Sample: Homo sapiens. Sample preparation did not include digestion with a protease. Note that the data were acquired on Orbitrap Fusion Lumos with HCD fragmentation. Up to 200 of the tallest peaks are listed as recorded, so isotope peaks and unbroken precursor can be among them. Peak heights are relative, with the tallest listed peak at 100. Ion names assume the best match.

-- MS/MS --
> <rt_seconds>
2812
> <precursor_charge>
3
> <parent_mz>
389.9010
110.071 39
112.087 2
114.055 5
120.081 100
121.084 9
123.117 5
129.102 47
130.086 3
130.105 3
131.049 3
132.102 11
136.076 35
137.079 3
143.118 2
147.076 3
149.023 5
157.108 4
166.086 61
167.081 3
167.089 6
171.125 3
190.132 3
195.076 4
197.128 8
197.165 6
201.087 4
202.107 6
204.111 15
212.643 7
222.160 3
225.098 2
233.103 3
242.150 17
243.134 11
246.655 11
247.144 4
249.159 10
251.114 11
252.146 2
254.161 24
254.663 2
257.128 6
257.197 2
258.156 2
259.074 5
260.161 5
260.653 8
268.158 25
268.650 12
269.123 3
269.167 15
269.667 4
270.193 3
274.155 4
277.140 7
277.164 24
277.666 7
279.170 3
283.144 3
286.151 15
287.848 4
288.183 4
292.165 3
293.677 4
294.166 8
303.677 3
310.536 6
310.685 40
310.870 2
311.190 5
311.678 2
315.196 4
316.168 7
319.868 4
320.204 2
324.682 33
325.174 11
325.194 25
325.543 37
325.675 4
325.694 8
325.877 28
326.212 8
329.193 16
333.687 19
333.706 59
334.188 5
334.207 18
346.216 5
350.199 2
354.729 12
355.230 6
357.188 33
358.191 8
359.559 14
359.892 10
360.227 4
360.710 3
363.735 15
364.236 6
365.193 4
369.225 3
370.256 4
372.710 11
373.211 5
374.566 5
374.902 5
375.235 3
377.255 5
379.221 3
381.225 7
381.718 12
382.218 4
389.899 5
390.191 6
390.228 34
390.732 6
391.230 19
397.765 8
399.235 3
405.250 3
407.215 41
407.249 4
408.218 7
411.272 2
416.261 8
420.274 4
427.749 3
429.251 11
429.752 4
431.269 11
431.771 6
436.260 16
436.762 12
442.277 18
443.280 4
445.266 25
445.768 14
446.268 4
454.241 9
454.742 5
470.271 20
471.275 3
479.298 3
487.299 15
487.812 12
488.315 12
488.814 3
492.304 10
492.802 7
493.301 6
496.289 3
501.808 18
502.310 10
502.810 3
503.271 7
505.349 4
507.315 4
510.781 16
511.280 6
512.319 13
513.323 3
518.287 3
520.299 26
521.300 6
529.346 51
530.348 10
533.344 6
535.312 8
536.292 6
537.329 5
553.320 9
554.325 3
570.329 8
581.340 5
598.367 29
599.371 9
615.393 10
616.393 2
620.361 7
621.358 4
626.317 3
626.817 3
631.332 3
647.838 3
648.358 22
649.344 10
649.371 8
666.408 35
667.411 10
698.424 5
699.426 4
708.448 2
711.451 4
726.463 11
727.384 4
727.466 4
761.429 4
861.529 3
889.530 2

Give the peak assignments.
166.086 is y1 +F, 279.170 is y2 +L, 570.329 is y4 +KY, 698.424 is y5 +K, 286.151 is b2 +RE, 357.188 is b3 +A, 470.271 is b4 +L, 598.367 is b5 +K, 726.463 is b6 +K, 363.735 is b6(2+), 889.530 is b7 +Y, 445.266 is b7(2+), 501.808 is b8(2+) +L, 269.123 is b2-NH3, 581.340 is b5-NH3, 708.448 is b6-H2O, 354.729 is b6-H2O(2+), 436.260 is b7-H2O(2+), 258.156 is a2, 329.193 is a3, 442.277 is a4, 861.529 is a7, 389.899 is p(3+), 405.250 is int(KYL), 533.344 is int(LKKY), 112.087 is imm R-NH3, 120.081 is imm F, 136.076 is imm Y, 121.084 is imm F iso1, 137.079 is imm Y iso1, 167.089 is y1 iso1, 355.230 is b6-H2O(2+) iso1, 358.191 is b3 iso1, 364.236 is b6(2+) iso1, 436.762 is b7-H2O(2+) iso1, 443.280 is a4 iso1, 445.768 is b7(2+) iso1, 446.268 is b7(2+) iso2, 471.275 is b4 iso1, 502.310 is b8(2+) iso1, 502.810 is b8(2+) iso2, 599.371 is b5 iso1, 699.426 is y5 iso1, 727.466 is b6 iso1

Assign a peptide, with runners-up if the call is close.
- REALKKYLF (confident)